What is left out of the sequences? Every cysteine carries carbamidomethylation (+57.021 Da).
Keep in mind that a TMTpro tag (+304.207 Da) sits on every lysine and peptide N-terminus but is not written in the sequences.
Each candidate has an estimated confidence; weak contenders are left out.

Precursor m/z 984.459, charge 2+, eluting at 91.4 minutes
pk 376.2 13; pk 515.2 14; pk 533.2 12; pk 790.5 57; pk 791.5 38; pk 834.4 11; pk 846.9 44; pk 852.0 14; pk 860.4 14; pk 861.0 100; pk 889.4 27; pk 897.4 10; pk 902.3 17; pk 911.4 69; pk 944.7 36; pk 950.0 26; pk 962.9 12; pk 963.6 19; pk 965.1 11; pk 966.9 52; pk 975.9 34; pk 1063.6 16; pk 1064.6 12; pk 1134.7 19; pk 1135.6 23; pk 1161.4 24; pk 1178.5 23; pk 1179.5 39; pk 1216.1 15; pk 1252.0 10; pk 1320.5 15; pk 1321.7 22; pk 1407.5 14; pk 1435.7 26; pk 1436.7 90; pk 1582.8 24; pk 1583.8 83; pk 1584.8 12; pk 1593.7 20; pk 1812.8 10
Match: AWLDSWAGEDFHTE
ID confidence: 99%
PTMs: only the fixed ones
Elemental formula: C84[13C]7H123N19[15N]2O28
Theoretical neutral mass: 1966.9022 Da
Explained intensity: 26%
Bonds covered: 7 of 13
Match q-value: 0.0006
Measured neutral mass: 1966.903 Da
Order not fixed by the main ion series: W2-D4, S5-W6, G8-E9, H12-E14
Fragment annotation:
- 790.5: b4
- 975.9: prec-H2O²⁺
- 1435.7: b10
- 1582.8: b11
- 1178.5: y10
- 1134.7: b7
- 1063.6: b6
- 1320.5: b9
- 860.4: b12²⁺ or b5-NH3
- 515.2: y4-H2O
- 376.2: b1
- 1064.6: b6 M+1
- 533.2: y4
- 834.4: y7

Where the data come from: The sample was obtained from Streptomyces formicae. Recorded for this sample: material: whole-cell biomass; medium: SFM agar; time: 5 days growth. The peptides come from proteins digested with trypsin. Note that the data were acquired on Orbitrap Eclipse with CID fragmentation. Low-resolution MS/MS; allow 0.5 m/z on fragment masses.